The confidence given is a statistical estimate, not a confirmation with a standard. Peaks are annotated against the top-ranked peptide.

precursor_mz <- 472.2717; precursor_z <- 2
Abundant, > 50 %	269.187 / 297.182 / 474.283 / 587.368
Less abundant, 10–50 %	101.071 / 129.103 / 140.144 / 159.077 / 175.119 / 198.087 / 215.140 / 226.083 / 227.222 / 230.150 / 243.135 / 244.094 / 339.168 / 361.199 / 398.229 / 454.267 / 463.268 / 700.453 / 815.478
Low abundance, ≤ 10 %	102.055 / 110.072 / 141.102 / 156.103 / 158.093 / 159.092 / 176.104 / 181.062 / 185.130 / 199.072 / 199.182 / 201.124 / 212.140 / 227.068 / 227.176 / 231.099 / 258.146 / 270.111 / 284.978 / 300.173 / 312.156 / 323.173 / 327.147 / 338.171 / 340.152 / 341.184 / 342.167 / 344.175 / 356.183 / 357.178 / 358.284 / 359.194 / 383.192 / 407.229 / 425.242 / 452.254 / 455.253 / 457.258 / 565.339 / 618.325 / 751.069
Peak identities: 101.071 [a1], 158.093 [y1-17], 159.092 [imm(W)], 175.119 [y1], 199.182 [internal LI-28], 226.083 [b2-18], 227.068 [b2-17], 227.176 [internal LI], 244.094 [b2], 300.173 [internal LW], 339.168 [b3-18], 340.152 [b3-17], 344.175 [y2-17], 357.178 [b3], 361.199 [y2], 452.254 [b4-18], 457.258 [y3-17], 463.268 [precursor-18^2], 474.283 [y3], 565.339 [b5-18], 587.368 [y4], 700.453 [y5], 815.478 [y6]
Interpretation: QDLILWR, firm, 99%
Modified residues: none; Chemical formula: C44H70N12O11; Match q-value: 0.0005; Neutral mass: 942.529 Da

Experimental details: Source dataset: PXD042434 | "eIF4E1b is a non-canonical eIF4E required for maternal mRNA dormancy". Source organism: Danio rerio. Proteolytic enzyme: trypsin. MS2 fragmentation method: HCD.